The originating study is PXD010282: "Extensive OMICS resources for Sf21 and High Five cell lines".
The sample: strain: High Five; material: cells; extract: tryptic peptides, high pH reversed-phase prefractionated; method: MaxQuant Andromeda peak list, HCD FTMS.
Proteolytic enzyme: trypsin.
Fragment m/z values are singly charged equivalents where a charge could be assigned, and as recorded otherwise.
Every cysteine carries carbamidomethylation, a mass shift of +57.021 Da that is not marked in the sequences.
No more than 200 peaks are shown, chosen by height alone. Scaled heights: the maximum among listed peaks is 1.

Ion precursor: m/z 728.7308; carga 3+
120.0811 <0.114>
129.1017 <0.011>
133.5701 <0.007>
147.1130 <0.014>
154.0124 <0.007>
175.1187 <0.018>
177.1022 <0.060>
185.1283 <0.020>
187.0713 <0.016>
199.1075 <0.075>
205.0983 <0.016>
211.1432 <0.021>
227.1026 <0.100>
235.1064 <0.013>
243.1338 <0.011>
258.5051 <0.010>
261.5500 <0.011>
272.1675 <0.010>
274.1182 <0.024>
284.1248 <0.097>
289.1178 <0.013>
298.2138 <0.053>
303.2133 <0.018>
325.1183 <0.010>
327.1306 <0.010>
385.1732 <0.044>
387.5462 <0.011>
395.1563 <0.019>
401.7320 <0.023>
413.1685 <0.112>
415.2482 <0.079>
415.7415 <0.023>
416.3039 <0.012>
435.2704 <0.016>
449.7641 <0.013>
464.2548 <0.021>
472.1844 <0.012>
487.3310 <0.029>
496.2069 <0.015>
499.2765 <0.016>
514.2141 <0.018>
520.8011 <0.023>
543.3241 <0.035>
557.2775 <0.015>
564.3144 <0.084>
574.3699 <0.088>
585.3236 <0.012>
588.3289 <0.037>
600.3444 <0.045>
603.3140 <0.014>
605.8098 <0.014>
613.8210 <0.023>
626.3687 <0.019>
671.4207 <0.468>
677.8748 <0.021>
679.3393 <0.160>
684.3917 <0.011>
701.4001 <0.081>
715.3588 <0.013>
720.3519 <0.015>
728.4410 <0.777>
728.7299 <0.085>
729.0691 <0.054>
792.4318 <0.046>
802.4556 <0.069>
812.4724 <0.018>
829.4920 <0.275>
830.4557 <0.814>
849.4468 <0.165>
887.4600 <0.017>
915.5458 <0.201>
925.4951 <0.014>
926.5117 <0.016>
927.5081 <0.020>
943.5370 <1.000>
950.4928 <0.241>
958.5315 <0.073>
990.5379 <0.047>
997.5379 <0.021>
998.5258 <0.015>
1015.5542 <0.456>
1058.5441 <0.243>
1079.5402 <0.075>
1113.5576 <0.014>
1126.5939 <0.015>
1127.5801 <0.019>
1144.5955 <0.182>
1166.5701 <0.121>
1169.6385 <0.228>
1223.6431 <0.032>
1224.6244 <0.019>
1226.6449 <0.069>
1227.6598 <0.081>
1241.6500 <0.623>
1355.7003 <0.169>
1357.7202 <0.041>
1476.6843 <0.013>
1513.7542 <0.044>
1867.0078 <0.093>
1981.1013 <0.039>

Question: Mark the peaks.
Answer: [(147.1130, "y(1)+ +K"), (303.2133, "y(2)+ +R"), (416.3039, "y(3)+ +I"), (487.3310, "y(4)+ +A"), (574.3699, "y(5)+ +S"), (671.4207, "y(6)+ +P"), (829.4920, "y(8)+ +TG"), (415.2482, "y(8)++"), (958.5315, "y(9)+ +E"), (1015.5542, "y(10)+ +G"), (1144.5955, "y(11)+ +E"), (1241.6500, "y(12)+ +P"), (677.8748, "y(13)++ +L"), (1867.0078, "y(17)+"), (990.5379, "y(18)++ +L"), (205.0983, "b(2)+ +GF"), (588.3289, "b(5)+ +LNR"), (701.4001, "b(6)+ +L"), (830.4557, "b(7)+ +E"), (943.5370, "b(8)+ +L"), (520.8011, "b(9)++ +P"), (1169.6385, "b(10)+ +E"), (585.3236, "b(10)++"), (1226.6449, "b(11)+ +G"), (613.8210, "b(11)++"), (1355.7003, "b(12)+ +E"), (1513.7542, "b(14)+ +TG"), (129.1017, "y(1)-H2O+"), (812.4724, "y(8)-NH3+"), (997.5379, "y(10)-H2O+"), (998.5258, "y(10)-NH3+"), (499.2765, "y(10)-H2O++"), (1126.5939, "y(11)-H2O+"), (1127.5801, "y(11)-NH3+"), (1223.6431, "y(12)-H2O+"), (1224.6244, "y(12)-NH3+"), (925.4951, "y(17)-NH3++"), (684.3917, "b(6)-NH3+"), (926.5117, "b(8)-NH3+"), (720.3519, "b(13)-NH3++"), (177.1022, "a(2)+"), (802.4556, "a(7)+"), (915.5458, "a(8)+"), (728.7299, "prec+++"), (185.1283, "int(AI)"), (187.0713, "int(EG)"), (199.1075, "int(PE-CO)"), (211.1432, "int(LP)"), (227.1026, "int(PE)"), (243.1338, "int(LE)"), (284.1248, "int(PEG)"), (385.1732, "int(ETGP)"), (413.1685, "int(PEGE)"), (514.2141, "int(PEGET)"), (120.0811, "immonium F"), (729.0691, "prec+++ M+1")]

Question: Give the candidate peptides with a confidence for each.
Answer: GFLNRLELPEGETGPSAIRK
Confidence in the match: 99%
Close rivals: -

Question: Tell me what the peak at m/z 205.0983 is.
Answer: m/z 205.0983 is identified as b(2)+, representing the first 2 residues (GF), charge 1+.

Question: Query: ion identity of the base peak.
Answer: mz=943.5370; ion=b(8)+; description=the first 8 residues (GFLNRLEL), charge 1+